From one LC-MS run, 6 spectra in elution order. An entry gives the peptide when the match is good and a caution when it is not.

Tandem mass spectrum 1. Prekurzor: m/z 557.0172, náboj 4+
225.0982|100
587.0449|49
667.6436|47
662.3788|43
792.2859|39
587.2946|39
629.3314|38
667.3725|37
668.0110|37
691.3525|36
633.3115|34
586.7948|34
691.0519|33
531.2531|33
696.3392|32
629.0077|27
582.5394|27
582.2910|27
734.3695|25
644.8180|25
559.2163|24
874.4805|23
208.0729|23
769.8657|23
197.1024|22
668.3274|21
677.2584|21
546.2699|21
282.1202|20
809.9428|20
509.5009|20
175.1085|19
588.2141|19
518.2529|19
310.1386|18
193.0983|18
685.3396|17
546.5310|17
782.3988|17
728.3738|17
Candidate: SHGYGGKFGVEQDRMDKSAVG
Confidence: 0.90
Mods: none | Elemental formula: C94H145N29O32S | Measured neutral mass: 2224.040 Da
Annotation: y2 175.1085 | a2 197.1024 | b2 225.0982 | b3 282.1202 | b6 559.2163 | y19(3+) 667.6436 | y13(2+) 696.3392 | y14(2+) 769.8657

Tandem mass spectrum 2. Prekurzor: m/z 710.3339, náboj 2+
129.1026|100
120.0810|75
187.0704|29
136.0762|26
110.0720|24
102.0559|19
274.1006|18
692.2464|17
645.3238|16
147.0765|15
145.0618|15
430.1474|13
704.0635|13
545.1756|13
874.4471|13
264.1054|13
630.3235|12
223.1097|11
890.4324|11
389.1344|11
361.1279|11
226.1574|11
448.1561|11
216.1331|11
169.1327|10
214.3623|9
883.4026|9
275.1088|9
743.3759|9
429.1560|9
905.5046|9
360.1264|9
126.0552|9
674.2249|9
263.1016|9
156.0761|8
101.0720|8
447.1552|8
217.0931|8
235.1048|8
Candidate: no reliable match
Measured neutral mass: 1418.653 Da

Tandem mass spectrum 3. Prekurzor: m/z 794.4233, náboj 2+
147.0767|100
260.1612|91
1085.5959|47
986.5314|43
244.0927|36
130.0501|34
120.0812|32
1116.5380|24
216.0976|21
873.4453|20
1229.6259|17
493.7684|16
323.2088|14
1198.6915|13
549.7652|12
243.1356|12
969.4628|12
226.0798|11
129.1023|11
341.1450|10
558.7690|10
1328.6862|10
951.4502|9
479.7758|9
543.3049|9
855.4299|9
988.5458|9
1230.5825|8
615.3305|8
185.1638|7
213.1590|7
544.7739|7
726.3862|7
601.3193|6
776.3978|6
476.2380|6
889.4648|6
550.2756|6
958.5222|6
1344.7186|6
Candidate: NEPPKQSTSFLVLQ
Confidence: 0.99
Mods: none | Elemental formula: C71H114N18O23 | Measured neutral mass: 1586.832 Da
Annotation: F immonium 120.0812 | y1-NH3 130.0501 | y1 147.0767 | int(LV-CO) 185.1638 | int(LV) 213.1590 | a2 216.0976 | b2-H2O 226.0798 | y2-NH3 243.1356 | b2 244.0927 | y2 260.1612 | int(PPK) 323.2088 | b3 341.1450 | b9-H2O(2+) 476.2380 | b10-H2O(2+) 549.7652 | b10(2+) 558.7690 | b9-H2O 951.4502 | b9 969.4628 | b10 1116.5380 | b11 1229.6259 | b12 1328.6862

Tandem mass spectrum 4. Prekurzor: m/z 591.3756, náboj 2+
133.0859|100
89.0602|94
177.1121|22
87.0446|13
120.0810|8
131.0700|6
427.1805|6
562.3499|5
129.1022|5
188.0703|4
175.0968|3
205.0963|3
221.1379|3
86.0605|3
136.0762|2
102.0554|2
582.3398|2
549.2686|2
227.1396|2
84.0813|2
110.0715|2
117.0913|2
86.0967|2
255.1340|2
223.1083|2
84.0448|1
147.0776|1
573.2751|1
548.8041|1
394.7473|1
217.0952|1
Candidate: unassigned
Measured neutral mass: 1180.737 Da

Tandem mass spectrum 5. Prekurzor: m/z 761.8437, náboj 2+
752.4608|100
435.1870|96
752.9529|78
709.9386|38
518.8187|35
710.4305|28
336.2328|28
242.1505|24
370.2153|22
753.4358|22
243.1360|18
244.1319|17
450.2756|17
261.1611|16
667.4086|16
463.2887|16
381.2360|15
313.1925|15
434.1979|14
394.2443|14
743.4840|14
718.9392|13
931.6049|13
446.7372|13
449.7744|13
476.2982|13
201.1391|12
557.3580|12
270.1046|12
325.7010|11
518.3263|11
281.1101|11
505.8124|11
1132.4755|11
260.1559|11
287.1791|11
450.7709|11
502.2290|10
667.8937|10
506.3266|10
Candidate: DEEKMEIQEMQL
Confidence: 0.35
Alternative assignments: DEEKMELQEMQL (0.10)
The I/L forms fit the peaks equally well.
Measured neutral mass: 1521.673 Da
Annotation (best match): y2-H2O 242.1505 | y2-NH3 243.1360 | y2 260.1559 | b8(2+) 502.2290 | b9 1132.4755

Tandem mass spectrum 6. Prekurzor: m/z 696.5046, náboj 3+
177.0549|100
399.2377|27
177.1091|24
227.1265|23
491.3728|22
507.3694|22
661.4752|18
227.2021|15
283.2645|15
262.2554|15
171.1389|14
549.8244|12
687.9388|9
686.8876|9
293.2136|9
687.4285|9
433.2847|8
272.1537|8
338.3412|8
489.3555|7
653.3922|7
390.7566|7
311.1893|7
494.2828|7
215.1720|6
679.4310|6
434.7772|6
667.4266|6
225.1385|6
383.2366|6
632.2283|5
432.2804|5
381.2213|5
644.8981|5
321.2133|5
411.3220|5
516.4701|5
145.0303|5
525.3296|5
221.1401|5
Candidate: unassigned
Measured neutral mass: 2086.492 Da

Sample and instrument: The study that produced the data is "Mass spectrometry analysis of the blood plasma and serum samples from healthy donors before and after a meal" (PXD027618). Taxonomy: Homo sapiens. Sample conditions: material: blood serum; clinical group: healthy; extract: endogenous peptides (below 10 kDa ultrafiltrate, C18 desalted). Keep in mind that nobody digested this sample with a protease before measuring it. For these measurements the instrument was Q Exactive HF.